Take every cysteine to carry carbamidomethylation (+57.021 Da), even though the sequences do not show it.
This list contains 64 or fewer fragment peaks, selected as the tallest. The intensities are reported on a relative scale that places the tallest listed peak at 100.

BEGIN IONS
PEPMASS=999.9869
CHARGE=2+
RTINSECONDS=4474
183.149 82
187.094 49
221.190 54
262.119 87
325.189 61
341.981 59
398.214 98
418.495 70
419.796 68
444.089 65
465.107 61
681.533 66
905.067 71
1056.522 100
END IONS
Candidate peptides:
1. FNPINEDIGLYTMCALK 60%
Peaks accounted for:
- y9, 1056.522
- b2, 262.119

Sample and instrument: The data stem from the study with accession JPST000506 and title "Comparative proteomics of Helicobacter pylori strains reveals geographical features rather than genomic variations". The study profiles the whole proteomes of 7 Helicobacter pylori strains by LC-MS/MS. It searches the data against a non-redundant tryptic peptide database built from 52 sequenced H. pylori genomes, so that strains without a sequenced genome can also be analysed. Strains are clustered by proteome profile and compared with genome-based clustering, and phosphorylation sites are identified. Sample details: organism: Helicobacter pylori. Digest: trypsin.